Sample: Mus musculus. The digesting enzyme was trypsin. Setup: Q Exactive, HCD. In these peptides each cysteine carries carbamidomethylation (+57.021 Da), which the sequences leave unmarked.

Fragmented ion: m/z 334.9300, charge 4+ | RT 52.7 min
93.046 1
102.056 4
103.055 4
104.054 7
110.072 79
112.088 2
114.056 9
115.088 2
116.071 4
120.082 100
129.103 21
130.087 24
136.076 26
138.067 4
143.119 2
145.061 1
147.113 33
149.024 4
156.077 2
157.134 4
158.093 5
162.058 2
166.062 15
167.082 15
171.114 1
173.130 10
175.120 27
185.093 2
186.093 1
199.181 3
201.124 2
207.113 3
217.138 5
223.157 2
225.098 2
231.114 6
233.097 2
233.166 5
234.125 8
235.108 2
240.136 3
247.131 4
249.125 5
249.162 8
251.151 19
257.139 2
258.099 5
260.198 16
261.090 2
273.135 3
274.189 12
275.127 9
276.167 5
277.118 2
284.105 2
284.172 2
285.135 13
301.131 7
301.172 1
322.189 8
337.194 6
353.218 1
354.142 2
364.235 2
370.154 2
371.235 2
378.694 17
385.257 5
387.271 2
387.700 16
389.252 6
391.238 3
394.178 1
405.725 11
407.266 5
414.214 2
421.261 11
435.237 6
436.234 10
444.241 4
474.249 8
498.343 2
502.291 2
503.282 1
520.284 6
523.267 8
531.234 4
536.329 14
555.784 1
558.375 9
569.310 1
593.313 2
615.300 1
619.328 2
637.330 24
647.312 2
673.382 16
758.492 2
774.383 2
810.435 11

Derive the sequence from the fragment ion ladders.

From precursor m/z 334.9300 and charge 4+, the neutral mass comes to 1335.691 Da.

The y series goes from the C-terminus, and its starting value is water plus a proton (19.018):
y1 175.120: +156.102 = R
y2 276.167: +101.047 = T
y3 389.252: +113.085 = L/I
y4 536.329: +147.077 = F
y5 673.382: +137.053 = H
y6 810.435: +137.053 = H
MH+ minus the last y ion: 526.26 = a gap, not read here

From these steps alone: [gap 526.26]HHFLTR. Mass does not tell L from I, so L stands for either.

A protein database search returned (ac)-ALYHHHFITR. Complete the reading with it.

(ac)-ALYH accounts for the 526.26 gap (calc. 526.254).
Total: 1335.684 Da calculated, 1335.691 Da from the precursor.

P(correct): 99%
Fragment annotation: 110.072 [H immonium]; 112.088 [R-NH3 immonium]; 114.056 [b1]; 120.082 [F immonium]; 136.076 [Y immonium]; 158.093 [y1-NH3]; 175.120 [y1]; 247.131 [int(HH-CO)]; 257.139 [int(HF-CO)]; 273.135 [int(YH-CO)]; 275.127 [int(HH)]; 276.167 [y2]; 285.135 [int(HF)]; 301.131 [int(YH)]; 337.194 [y5 2+]; 371.235 [y3-H2O]; 389.252 [y3]; 405.725 [y6 2+]; 414.214 [int(LYH)]; 474.249 [y7 2+]; 536.329 [y4]; 555.784 [y8 2+]; 673.382 [y5]; 810.435 [y6]